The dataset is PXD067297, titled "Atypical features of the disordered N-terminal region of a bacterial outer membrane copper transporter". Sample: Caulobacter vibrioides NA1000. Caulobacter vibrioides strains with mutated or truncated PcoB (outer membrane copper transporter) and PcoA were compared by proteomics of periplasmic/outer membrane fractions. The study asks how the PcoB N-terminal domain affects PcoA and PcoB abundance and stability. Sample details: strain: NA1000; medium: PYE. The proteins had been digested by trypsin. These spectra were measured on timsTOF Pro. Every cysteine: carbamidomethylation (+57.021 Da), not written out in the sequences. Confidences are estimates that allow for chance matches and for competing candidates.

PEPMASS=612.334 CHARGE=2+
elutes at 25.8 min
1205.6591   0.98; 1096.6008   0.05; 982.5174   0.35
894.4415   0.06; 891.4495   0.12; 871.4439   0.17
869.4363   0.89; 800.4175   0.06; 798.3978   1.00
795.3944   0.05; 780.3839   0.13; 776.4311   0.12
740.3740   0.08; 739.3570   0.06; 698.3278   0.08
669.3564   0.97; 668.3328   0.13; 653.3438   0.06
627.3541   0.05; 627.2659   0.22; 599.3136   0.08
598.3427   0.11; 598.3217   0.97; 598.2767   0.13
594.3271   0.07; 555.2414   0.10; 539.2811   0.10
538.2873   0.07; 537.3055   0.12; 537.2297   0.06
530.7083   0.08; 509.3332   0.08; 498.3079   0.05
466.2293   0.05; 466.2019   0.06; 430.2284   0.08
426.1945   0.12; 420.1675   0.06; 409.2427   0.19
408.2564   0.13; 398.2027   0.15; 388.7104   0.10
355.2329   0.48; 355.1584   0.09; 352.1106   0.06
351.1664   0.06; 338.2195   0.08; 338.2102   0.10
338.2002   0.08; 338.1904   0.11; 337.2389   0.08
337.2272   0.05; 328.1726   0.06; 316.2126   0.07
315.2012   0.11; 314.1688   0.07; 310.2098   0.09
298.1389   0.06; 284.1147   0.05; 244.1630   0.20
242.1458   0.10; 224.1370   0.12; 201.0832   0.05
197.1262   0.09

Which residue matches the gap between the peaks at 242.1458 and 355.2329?
The gap amounts to 113.0871; the matching residue is leucine or isoleucine (L/I) at residue mass 113.0841.

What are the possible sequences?
QLLAEAPADAPK
Estimated confidence: 0.99
Could also be: n/a

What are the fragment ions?
224.14 (b2-H2O+) | 242.15 (b2+) | 244.16 (y2+) | 298.14 (internal EAP) | 314.17 (internal LAE) | 315.20 (y3+) | 337.23 (b3-H2O+) | 338.21 (b3-NH3+) | 355.16 (internal APAD) | 355.23 (b3+) | 408.26 (b4-H2O+) | 409.24 (b4-NH3+) | 430.23 (y4+) | 537.31 (b5-H2O+) | 538.29 (b5-NH3+) | 598.32 (y6+) | 669.36 (y7+) | 776.43 (b8-H2O+) | 780.38 (y8-H2O+) | 798.40 (y8+) | 869.44 (y9+) | 891.45 (b9-H2O+) | 982.52 (y10+)